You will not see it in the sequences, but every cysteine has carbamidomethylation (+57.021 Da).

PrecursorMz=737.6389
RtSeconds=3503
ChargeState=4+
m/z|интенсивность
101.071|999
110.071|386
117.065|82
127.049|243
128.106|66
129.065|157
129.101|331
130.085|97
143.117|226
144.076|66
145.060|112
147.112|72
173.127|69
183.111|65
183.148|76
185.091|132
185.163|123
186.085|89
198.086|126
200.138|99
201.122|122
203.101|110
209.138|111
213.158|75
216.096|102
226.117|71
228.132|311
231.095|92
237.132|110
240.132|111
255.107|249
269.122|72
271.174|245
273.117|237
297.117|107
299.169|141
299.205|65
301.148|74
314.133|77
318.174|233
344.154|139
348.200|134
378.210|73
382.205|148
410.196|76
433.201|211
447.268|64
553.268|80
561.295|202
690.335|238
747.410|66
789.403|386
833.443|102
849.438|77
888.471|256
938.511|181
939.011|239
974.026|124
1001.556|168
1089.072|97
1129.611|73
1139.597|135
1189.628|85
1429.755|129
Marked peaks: 147.112 (y1 +K) | 318.174 (y3 +GN) | 433.201 (y4 +D) | 561.295 (y5 +K) | 690.335 (y6 +E) | 789.403 (y7 +V) | 888.471 (y8 +V) | 1001.556 (y9 +L) | 1129.611 (y10 +Q) | 1429.755 (y13 +SNV) | 833.443 (y15^2 +HV) | 938.511 (y17^2 +PI) | 974.026 (y18^2 +A) | 1089.072 (y20^2 +TE) | 1139.597 (y21^2 +T) | 145.060 (b2 +GS) | 273.117 (b3 +Q) | 344.154 (b4 +A) | 129.101 (y1-H2O) | 130.085 (y1-NH3) | 301.148 (y3-NH3) | 127.049 (b2-H2O) | 255.107 (b3-H2O) | 553.268 (b7-H2O) | 117.065 (a2) | 129.065 (int AG) | 173.127 (int VT-CO) | 183.111 (int VT-H2O) | 185.091 (int TT-H2O) | 185.163 (int IV-CO) | 186.085 (int AGG) | 198.086 (int SQ-H2O) | 200.138 (int VQ-CO) | 201.122 (int VT) | 203.101 (int TT) | 209.138 (int HV-CO) | 213.158 (int IV) | 216.096 (int SQ) | 228.132 (int VQ) | 231.095 (int TE) | 237.132 (int HV) | 299.169 (int AGGI) | 348.200 (int PIH) | 447.268 (int PIHV) | 101.071 (imm Q) | 110.071 (imm H) | 939.011 (y17^2+i)
Best candidate: GSQAGGIVTTEAPIHVSNVQLVVEKDGNK 99%
Modifications: none
Formula: C126H211N37O44
Monoisotopic mass: 2946.5411 Da
Cleavages seen: 18 of 28
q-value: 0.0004
From protein: Large ribosomal subunit protein uL24 (rplX, Q9L0C9)
Protein positions: 53-81
Precursor neutral mass: 2946.526 Da
Order not shown by the fragments: G1-S2, G5-V8, T10-E11, P13-I14, H15-V16, S17-V19, G27-N28

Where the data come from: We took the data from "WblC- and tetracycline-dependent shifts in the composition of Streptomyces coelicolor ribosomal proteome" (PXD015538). The analysed material came from Streptomyces coelicolor A3(2). Sample conditions: strain: A3(2); material: 70S ribosome fraction; genotype: wblC deletion mutant; treatment: tetracycline; dose: 0.25 µg/ml; time: 2 h. Enzyme: trypsin. Fragment spectra were generated by HCD and measured on Q Exactive.